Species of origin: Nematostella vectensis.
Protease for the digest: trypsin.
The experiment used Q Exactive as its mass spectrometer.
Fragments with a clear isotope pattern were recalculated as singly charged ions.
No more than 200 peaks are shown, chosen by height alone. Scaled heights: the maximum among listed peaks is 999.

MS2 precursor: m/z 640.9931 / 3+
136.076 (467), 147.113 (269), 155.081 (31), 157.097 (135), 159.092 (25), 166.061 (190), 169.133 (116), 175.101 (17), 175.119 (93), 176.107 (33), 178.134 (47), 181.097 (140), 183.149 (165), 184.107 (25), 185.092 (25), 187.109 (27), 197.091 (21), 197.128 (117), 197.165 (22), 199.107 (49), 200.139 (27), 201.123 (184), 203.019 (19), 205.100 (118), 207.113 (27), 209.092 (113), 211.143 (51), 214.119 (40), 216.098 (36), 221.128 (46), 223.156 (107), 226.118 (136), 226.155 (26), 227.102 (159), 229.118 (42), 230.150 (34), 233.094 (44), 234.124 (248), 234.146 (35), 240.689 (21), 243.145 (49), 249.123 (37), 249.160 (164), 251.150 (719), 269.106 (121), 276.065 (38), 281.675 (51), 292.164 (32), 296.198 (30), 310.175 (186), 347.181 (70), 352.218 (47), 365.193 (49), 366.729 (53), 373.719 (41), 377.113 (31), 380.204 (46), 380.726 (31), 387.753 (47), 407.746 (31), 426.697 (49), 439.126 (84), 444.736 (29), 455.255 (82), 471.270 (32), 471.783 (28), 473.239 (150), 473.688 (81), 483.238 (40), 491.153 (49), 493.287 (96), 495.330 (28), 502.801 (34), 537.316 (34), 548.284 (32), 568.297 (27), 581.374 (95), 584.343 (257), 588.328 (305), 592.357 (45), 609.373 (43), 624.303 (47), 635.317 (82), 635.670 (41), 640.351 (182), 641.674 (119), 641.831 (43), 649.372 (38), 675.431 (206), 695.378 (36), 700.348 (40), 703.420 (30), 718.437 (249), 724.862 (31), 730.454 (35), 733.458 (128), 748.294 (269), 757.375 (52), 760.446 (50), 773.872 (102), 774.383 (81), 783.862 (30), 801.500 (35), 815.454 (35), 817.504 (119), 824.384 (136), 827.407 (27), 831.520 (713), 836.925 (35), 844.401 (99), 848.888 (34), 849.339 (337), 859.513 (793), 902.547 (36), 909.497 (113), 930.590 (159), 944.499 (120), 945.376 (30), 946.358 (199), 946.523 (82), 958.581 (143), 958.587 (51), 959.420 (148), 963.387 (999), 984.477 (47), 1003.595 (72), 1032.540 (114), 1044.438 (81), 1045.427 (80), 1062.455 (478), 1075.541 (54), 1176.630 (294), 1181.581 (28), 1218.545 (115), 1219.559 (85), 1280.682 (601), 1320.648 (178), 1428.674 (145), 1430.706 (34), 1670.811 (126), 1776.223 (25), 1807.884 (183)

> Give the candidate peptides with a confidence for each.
{"LHNKPIGVVNTC[Carbamidomethyl]DYYK": 0.99}

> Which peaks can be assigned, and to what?
y7 963.387, b8 859.513, b2 251.150, a8 831.520, y8 1062.455, Y immonium 136.076, y6 849.339, y1 147.113, y5 748.294, a6 675.431, y7-17 946.358, y2 310.175, y15 1807.884, int PI-28 183.149, a9 930.590, y3 473.239, y12 1428.674, b9 958.581, int GV 157.097, y14 1670.811, y10 1218.545, a2 223.156, b4 493.287, int C[Carbamidomethyl]DY 439.126, parent-17(3+) 635.317, y7-17(2+) 473.688, y8-18 1044.438, y8-17 1045.427, b3-18 347.181, int PI 211.143, b7 760.446, b3 365.193, int NK 243.145, int NTC[Carbamidomethyl]D 491.153, b6(2+) 352.218, int HNK 380.204, int VN 214.119, int C[Carbamidomethyl]D 276.065, int NT 216.098, y2-18 292.164, int TC[Carbamidomethyl]D 377.113, b7(2+) 380.726, b13(2+) 724.862, b6 703.420, y7-18 945.376, y14-17(2+) 827.407, int KP 226.155